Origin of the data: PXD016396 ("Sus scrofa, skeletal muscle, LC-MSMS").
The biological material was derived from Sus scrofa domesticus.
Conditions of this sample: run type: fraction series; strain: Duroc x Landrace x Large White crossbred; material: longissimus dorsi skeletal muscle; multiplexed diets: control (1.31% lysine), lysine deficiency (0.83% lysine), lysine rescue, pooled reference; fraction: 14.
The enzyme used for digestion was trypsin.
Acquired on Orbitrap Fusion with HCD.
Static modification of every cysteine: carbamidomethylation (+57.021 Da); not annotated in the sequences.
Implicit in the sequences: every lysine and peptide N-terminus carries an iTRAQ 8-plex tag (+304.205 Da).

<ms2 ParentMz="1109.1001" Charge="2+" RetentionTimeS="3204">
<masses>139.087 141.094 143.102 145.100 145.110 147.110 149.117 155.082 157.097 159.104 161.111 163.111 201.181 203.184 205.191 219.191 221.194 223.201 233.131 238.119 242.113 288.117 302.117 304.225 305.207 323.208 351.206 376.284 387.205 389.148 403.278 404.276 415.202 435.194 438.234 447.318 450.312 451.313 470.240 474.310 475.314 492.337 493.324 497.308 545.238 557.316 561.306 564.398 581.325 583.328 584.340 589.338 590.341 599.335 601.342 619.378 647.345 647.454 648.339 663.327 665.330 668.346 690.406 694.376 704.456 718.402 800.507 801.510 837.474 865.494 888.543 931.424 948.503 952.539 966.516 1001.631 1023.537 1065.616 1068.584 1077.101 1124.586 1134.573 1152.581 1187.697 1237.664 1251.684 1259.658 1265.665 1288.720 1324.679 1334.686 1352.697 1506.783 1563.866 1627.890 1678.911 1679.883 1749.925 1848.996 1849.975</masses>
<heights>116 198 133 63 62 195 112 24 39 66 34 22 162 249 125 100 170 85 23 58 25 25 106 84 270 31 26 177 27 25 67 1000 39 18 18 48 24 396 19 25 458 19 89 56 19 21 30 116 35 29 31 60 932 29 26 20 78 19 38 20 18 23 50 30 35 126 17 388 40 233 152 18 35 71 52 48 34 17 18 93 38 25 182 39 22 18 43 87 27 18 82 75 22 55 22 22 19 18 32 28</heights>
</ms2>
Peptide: VAN(+0.98)GAFTGEISP(+15.99)GMIK (tentative) or VAN(+0.98)GAFTGEISPGM(+15.99)IK (speculative)
The doubt is over which residue is modified.
Measured neutral mass: 2216.186 Da
Matched peaks, assuming the first: 288.12 [int. TGE]; 302.12 [int. P(+15.99)GM]; 376.28 [a1]; 389.15 [int. SP(+15.99)GM]; 404.28 [b1]; 415.20 [int. P(+15.99)GMI]; 447.32 [a2]; 451.31 [y1]; 475.31 [b2]; 564.40 [y2]; 590.34 [b3]; 690.41 [a5]; 718.40 [b5]; 948.50 [b7-H2O]; 952.54 [y6]; 966.52 [b7]; 1023.54 [b8]; 1065.62 [y7]; 1124.59 [a9]; 1134.57 [b9-H2O]; 1152.58 [b9]; 1237.66 [a10]; 1251.68 [y9]; 1265.67 [b10]; 1334.69 [b11-H2O]; 1352.70 [b11]